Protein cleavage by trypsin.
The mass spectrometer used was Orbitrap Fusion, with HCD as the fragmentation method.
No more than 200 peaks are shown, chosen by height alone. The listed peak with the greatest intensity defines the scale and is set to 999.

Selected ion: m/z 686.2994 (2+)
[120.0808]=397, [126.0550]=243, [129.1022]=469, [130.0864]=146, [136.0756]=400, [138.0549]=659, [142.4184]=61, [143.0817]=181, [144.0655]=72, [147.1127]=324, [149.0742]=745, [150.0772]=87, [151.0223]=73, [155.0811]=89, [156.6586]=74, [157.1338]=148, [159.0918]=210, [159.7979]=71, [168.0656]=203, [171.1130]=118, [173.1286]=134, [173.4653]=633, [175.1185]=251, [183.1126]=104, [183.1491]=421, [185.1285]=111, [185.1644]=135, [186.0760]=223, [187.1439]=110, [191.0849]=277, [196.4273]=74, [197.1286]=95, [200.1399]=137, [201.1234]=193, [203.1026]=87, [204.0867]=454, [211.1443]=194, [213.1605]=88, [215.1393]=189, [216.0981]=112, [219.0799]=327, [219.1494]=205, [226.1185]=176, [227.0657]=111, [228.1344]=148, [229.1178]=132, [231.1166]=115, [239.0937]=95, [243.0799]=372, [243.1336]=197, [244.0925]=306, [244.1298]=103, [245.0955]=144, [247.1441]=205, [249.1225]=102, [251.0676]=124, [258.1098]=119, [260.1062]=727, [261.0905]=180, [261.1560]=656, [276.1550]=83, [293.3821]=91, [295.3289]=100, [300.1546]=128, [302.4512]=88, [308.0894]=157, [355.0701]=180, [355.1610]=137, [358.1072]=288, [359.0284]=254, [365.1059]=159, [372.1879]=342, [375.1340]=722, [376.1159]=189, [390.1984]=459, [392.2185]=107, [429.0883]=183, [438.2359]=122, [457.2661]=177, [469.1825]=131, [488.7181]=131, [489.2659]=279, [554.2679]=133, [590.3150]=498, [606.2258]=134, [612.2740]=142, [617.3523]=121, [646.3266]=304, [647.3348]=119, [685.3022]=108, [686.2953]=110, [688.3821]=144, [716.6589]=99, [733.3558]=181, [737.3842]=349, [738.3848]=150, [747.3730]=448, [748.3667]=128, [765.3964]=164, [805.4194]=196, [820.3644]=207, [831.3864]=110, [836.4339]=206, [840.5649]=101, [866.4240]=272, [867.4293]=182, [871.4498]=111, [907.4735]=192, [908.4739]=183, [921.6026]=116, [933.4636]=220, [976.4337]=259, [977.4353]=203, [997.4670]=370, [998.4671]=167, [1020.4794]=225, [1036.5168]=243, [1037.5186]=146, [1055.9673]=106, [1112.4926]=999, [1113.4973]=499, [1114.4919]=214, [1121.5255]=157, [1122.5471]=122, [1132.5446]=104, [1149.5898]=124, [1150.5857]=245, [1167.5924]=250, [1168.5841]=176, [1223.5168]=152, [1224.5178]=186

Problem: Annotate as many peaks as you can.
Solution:
y_1+ 147.1127
y_2+ 261.1560
y_3+ 390.1984
y_4+ 489.2659
y_5+ 590.3150
y_6+ 737.3842
y_7+ 866.4240
y_8+ 997.4670
y_9+ 1112.4926
b_2+ 260.1062
b_3+ 375.1340
y_1-H2O+ 129.1022
y_1-NH3+ 130.0864
y_2-NH3+ 244.1298
y_3-H2O+ 372.1879
y_10-NH3+ 1223.5168
b_2-NH3+ 243.0799
b_3-NH3+ 358.1072
parent++ 686.2953
int. DME 376.1159
immonium F 120.0808
y_6+ 13C 738.3848
y_7+ 13C 867.4293
y_8+ 13C 998.4671
y_9+ 13C 1113.4973
y_9+ 13C2 1114.4919
y_10-NH3+ 13C 1224.5178

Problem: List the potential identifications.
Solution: MQDMEFTVENK (near certain)

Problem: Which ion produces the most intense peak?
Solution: Peak m/z 1112.4926 -> y_9+: the last 9 residues (DMEFTVENK), charge 1+.

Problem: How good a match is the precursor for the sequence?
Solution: The calculated m/z is 686.2996, so the error is -0.3 ppm.

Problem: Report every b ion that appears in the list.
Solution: b2 and b3.